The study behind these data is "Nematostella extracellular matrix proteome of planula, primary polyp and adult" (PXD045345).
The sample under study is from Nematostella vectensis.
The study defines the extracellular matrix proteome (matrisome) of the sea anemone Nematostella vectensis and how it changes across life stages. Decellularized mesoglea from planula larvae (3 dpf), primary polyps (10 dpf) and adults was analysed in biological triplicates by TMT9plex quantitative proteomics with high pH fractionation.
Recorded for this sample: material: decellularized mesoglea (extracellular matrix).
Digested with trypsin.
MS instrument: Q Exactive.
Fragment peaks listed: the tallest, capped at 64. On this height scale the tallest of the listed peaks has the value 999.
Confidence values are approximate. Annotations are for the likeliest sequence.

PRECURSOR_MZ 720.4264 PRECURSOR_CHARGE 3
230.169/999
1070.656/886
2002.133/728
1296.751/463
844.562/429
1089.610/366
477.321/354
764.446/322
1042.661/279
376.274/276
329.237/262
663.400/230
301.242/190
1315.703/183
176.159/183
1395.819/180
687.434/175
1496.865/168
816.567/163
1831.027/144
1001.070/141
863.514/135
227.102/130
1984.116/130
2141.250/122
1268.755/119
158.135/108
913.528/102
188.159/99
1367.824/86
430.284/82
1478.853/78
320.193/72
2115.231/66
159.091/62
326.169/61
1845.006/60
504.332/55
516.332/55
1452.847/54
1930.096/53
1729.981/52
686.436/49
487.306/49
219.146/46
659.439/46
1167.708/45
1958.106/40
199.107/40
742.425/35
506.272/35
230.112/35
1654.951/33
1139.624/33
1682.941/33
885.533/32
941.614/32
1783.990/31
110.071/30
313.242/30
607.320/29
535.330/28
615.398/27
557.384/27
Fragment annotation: immonium W (159.091) | int. PE-CO (199.107) | int. PE (227.102) | whole tag (230.169) | a1 (301.242) | int. PEV (326.169) | b1 (329.237) | y1 (376.274) | b2 (430.284) | y2 (477.321) | b3 (487.306) | int. TGK[TMT6plex] (516.332) | y3 (663.400) | y4 (764.446) | a4 (816.567) | b4 (844.562) | y5 (863.514) | b5 (941.614) | a6 (1042.661) | b6 (1070.656) | y7 (1089.610) | b7 (1167.708) | a8 (1268.755) | b8 (1296.751) | y9 (1315.703) | a9 (1367.824) | b9 (1395.819) | b10-H2O (1478.853) | b10 (1496.865) | y10-H2O (1654.951) | b11 (1682.941) | y11 (1729.981) | b12 (1783.990) | y12 (1831.027)
Possible identities:
  [TMT6plex]-VTGK[TMT6plex]PEPEVTWTK[TMT6plex], confident, 99%
Elemental formula: C91[13C]12H166N19[15N]3O27; Precursor mass error: -1.5 ppm; Backbone bonds with an ion: 12 of 12; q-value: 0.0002; Protein: Ig-like domain-containing protein (NEMVEDRAFT_v1g80763, A7RGM1); Precursor neutral mass: 2158.257 Da; Order not shown by the fragments: none